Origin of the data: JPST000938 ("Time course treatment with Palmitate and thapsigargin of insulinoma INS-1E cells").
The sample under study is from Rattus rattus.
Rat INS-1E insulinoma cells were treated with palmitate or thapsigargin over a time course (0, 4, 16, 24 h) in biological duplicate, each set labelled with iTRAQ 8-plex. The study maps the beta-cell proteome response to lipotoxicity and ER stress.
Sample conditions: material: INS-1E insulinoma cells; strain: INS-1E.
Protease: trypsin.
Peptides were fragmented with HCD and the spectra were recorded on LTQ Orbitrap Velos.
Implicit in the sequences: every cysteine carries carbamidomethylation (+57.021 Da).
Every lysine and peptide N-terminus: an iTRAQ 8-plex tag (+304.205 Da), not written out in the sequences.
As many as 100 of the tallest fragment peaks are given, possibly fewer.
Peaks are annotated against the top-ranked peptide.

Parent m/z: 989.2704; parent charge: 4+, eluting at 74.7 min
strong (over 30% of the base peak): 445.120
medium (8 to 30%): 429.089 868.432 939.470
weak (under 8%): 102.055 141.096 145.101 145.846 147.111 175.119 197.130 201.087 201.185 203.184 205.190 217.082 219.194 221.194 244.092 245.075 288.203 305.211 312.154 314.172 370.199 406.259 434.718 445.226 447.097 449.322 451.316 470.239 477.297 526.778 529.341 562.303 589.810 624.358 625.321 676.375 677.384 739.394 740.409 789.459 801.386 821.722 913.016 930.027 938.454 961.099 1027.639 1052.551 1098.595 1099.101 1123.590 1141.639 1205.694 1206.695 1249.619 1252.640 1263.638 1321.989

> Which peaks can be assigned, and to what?
- y1, 175.119
- y2, 288.203
- y4, 529.341
- y5, 676.375
- y6, 789.459
- b1, 406.259
- b2, 477.297
- b3, 624.358
- b4, 739.394
- b5, 868.432
- b6, 939.470
- b7, 1052.551
- b8, 1123.590
- b9, 1252.640
- y10-CH4SO, 1141.639
- EAI internal, 314.172
- imm. E, 102.055
- whole tag, 305.211
- b4 isotope, 740.409

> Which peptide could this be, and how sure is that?
1) TAFDEAIAELDTLNEESYKDSTLIM[Oxidation]QLLR - confident

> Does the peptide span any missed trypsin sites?
1 left uncut: after K19.